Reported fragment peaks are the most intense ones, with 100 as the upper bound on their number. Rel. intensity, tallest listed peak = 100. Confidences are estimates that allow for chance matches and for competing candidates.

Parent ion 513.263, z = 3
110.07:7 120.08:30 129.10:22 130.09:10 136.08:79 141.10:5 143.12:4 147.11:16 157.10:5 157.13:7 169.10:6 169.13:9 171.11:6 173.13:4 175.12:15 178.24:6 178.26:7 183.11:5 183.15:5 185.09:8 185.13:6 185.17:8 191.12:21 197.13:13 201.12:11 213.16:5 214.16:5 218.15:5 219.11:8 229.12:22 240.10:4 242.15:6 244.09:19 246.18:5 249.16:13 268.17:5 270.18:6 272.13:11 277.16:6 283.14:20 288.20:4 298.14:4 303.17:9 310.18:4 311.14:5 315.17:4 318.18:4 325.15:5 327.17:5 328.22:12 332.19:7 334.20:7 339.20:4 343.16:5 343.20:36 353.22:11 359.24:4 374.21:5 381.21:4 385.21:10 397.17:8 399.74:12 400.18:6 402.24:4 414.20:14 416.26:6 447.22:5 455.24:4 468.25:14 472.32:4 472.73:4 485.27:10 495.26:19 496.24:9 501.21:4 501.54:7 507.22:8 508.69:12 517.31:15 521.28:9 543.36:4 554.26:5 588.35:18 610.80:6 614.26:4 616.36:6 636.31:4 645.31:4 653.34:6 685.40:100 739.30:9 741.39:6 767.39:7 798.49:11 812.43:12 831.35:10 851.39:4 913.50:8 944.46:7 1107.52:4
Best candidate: AFVLYLGEHDM(+15.99)VK
Confidence: confident, 99%
PTMs: oxidation on M11
Molecular formula: C71H108N16O20S
Matched intensity: 23%
Bond coverage: 7 of 12
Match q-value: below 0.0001
Peaks accounted for: 136.08: immonium Y; 120.08: immonium F; 129.10: y1-H2O; 191.12: a2; 147.11: y1; 130.09: y1-NH3; 219.11: b2; 944.46: y8; 110.07: immonium H; 610.80: y10++; 246.18: y2; 554.26: y9++; 645.31: y5; 318.18: b3; 472.73: y8++; 1107.52: y9
Likely interfering peptide: LDLPATLAGR, charge 2, m/z 513.80; its peaks: 175.12: y1; 229.12: b2; 416.26: y4; 517.31: y5; 588.35: y6; 685.40: y7; 798.49: y8

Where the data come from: The sample was prepared from Moorella thermoacetica ATCC 39073. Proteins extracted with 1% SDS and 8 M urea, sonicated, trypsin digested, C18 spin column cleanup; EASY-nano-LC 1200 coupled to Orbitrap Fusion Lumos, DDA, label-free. Conditions of this sample: strain: ATCC 39073. Digest: trypsin. How were the spectra acquired? On Orbitrap Fusion Lumos, using HCD.